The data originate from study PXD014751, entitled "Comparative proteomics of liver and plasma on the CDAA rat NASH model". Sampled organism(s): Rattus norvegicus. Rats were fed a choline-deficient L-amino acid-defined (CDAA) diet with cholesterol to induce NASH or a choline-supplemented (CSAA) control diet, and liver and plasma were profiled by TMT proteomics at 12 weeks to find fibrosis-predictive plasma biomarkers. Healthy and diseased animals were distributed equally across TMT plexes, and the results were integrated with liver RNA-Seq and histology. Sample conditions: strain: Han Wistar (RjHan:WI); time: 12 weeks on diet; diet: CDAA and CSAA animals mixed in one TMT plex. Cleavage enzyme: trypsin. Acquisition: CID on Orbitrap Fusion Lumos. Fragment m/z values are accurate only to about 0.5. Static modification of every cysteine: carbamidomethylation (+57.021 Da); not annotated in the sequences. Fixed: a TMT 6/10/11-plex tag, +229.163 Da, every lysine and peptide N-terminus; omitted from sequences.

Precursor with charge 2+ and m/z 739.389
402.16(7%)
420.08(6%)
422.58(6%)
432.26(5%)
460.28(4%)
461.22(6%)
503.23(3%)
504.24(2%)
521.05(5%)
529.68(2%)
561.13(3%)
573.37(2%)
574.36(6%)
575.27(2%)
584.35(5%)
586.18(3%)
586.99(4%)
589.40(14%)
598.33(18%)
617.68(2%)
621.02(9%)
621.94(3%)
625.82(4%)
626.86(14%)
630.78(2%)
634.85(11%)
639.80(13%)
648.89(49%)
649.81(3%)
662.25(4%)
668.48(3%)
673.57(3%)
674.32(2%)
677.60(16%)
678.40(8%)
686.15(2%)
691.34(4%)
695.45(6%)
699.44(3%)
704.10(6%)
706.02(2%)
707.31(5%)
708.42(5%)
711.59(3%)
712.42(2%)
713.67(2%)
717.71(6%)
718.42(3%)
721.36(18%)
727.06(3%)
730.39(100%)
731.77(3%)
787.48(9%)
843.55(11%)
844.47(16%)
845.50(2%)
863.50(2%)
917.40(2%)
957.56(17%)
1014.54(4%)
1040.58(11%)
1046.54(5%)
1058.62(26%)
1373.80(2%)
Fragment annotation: 420.08: y3, 691.34: y6, 1046.54: y9, 432.26: b2, 787.48: b5, 844.47: b6, 957.56: b7, 1058.62: b8, 598.33: b9 2+, 648.89: b10 2+, 402.16: y3-H2O, 503.23: y4-H2O, 1040.58: b8-H2O, 589.40: b9-H2O 2+, 730.39: parent-H2O 2+, 845.50: b6 isotope
Putative peptide: SDELLGLTHTY
Certainty: 99%
Elemental formula: C63[13C]4H105N14[15N]O22
Protein's organism: Rattus norvegicus
Observed mass: 1476.763 Da
Cleavage: one end was not made by the enzyme
Order taken from the database: S1-D2, E3-L5